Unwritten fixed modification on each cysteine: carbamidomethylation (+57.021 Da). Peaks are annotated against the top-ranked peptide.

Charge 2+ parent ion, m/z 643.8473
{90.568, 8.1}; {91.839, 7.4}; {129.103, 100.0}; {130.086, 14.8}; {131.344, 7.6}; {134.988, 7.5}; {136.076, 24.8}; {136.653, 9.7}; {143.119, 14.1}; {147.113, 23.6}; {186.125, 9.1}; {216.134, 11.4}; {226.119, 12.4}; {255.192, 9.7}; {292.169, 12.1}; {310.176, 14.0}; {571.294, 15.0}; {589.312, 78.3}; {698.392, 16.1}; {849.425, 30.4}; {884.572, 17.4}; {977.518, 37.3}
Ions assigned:
mz,ion
147.113,y1
310.176,y2
698.392,y5
589.312,b5
849.425,b7
977.518,b8
129.103,y1-H2O
130.086,y1-NH3
571.294,b5-H2O
143.119,a2
136.076,Imm-Y
Candidate: VAFRDPYKYK
Match confidence: 90%
Lower-ranked matches: nothing close
PTMs: none
Calculated monoisotopic mass: 1285.6819 Da
Precursor mass error: -1.4 ppm
Share of listed intensity explained: 77%
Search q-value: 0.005
Protein's organism: Candida albicans
Order not shown by the fragments: V1-D5, P6-Y7

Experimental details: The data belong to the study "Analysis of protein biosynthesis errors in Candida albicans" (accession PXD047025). Derived from Candida albicans. Conditions of this sample: strain: T0; genotype: wild type; material: cells; medium: YPD; time: exponential phase (OD 1.0-1.5). The digesting enzyme was trypsin. These spectra were measured on Q Exactive.